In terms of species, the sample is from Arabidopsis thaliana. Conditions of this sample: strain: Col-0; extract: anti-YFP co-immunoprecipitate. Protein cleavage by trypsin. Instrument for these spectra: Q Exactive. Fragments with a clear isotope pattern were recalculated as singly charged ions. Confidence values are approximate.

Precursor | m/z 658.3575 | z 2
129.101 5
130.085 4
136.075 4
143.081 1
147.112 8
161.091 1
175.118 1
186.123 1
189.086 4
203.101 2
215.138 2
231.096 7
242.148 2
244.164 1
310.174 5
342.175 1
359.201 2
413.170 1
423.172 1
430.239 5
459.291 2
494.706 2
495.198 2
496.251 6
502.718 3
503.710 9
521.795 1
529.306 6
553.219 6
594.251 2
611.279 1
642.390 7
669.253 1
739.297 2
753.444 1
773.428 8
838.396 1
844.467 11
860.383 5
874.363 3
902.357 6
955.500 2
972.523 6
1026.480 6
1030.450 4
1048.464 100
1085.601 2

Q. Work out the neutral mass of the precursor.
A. M = (m/z − 1.00728) × 2 = 1314.700 Da.

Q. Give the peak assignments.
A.
175.118 → y1 +R
359.201 → y3 +PS
430.239 → y4 +A
529.306 → y5 +V
642.390 → y6 +I
773.428 → y7 +M
844.467 → y8 +A
972.523 → y9 +Q
1085.601 → y10 +I
231.096 → b2 +TE
342.175 → y3-NH3
955.500 → y9-NH3
203.101 → a2

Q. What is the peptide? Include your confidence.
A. TEIQAMIVAPSR
Conf.: 99%
Other possibilities: none found

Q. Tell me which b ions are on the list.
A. b2.